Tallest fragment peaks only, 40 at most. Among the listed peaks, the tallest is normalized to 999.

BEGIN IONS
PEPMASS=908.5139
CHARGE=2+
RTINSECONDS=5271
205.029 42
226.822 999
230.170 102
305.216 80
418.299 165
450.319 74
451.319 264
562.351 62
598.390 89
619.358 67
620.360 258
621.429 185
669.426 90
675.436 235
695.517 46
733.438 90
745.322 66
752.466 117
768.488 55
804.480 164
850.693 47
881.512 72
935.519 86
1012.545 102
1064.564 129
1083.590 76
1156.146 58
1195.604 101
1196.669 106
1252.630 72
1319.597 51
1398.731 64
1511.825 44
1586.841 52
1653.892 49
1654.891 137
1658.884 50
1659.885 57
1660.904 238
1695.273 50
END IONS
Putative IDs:
1) [+304.2071]-LSDLAMEMGLK[+304.2071] (near certain, 99%)
Modified residues: a TMTpro tag on the N-terminus and a TMTpro tag on K11; Molecular formula: C67[13C]14H140N14[15N]4O23S2; Calculated monoisotopic mass: 1815.0131 Da; Mass error: +0.1 ppm; Intensity explained: 44%; Bonds covered: 9 of 10; Source protein: Translation initiation factor IF-2 (infB, Q6MMS6); Position in protein: 397-407; Observed mass: 1815.013 Da
What each peak is: 305.216 (intact tag), 418.299 (b1), 451.319 (y1), 620.360 (b3), 621.429 (y3), 733.438 (b4), 752.466 (y4), 804.480 (b5), 881.512 (y5), 935.519 (b6), 1012.545 (y6), 1064.564 (b7), 1083.590 (y7), 1195.604 (b8), 1196.669 (y8), 1252.630 (b9), 1398.731 (y10)

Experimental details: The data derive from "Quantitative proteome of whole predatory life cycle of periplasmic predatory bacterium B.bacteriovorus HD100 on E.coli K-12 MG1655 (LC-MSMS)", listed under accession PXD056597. The sample is from Bdellovibrio bacteriovorus HD100. Sample conditions: strain: HD100 and K-12 MG1655; material: cell pellet; genotype: wild type; medium: Ca/HEPES buffer. Enzyme: trypsin. Spectra from Orbitrap Fusion Lumos.